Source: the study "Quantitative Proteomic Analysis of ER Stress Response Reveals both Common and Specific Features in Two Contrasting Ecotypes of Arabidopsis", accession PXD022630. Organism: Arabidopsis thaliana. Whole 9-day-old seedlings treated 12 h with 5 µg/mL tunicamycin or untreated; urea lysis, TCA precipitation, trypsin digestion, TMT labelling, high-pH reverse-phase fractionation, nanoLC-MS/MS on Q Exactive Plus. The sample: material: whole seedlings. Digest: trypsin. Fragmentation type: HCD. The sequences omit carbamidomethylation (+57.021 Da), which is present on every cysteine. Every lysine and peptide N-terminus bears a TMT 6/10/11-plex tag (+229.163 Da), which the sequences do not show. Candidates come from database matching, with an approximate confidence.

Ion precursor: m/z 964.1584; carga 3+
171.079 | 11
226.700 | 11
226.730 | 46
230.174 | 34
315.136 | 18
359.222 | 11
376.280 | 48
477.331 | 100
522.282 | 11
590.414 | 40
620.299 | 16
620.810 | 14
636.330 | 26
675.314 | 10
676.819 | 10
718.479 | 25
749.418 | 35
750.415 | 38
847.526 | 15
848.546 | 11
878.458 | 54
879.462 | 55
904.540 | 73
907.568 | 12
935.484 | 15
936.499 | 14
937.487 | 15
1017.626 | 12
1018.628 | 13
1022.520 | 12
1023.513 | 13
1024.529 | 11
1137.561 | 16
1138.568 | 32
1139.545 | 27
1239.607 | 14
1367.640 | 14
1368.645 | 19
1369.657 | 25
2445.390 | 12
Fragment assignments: y1 +K at 376.280 | y2 +T at 477.331 | y3 +I at 590.414 | y4 +Q at 718.479 | y5 +E at 847.526 | y6 +G at 904.540 | y7 +I at 1017.626 | b1 +E at 359.222 | b2 +Y at 522.282 | b3 +N at 636.330 | b4 +L at 749.418 | b5 +E at 878.458 | b6 +G at 935.484 | b7 +S at 1022.520 | b8 +D at 1137.561 | b10 +TE at 1367.640 | internal GEQ at 315.136 | cleaved tag at 230.174 | b5 isotope at 879.462 | b6 isotope at 936.499 | b6 2nd isotope at 937.487 | y7 isotope at 1018.628 | b7 isotope at 1023.513 | b7 2nd isotope at 1024.529 | b10 isotope at 1368.645 | b10 2nd isotope at 1369.657
Call: EYNLEGSDTESTGSSSIGEQITK (99%)
Intensity explained: 73%; Cleavages seen: 16 of 22; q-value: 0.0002; Observed mass: 2889.453 Da; Order not shown by the fragments: T9-E10, S11-S16